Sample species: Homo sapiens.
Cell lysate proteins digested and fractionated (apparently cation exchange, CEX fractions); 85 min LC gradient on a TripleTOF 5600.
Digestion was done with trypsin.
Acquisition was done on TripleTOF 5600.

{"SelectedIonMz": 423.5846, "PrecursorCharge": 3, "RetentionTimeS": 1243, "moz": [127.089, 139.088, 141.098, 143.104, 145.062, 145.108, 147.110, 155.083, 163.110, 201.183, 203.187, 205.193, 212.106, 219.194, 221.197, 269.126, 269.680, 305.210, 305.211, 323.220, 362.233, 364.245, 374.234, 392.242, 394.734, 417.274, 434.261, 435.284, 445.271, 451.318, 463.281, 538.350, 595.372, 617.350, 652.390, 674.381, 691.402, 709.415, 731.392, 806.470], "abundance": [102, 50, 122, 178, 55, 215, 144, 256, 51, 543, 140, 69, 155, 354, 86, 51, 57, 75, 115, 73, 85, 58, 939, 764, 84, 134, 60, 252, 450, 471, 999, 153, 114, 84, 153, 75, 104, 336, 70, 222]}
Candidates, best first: {"[iTRAQ8plex]-SAPGGGSK[iTRAQ8plex]": "99%"}
Modifications: an iTRAQ 8-plex tag on the N-terminus and an iTRAQ 8-plex tag on K8; Error: -2.0 ppm; Explained intensity: 58%; Backbone bonds with an ion: 7 of 7; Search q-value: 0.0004; Species: Homo sapiens; Measured neutral mass: 1267.732 Da; Order not shown by the fragments: none
Interpreted peaks:
mz,ion
463.28,b2
392.24,b1
451.32,y1
445.27,b2-H2O
709.42,y5
155.08,internal PG
435.28,a2
806.47,y6
538.35,y2
652.39,y4
305.21,intact tag
595.37,y3
691.40,y5-H2O
394.73,y6-H2O 2+
617.35,b4
674.38,b5
731.39,b6
364.25,a1
269.68,y2 2+
145.06,internal GS
269.13,internal PGGG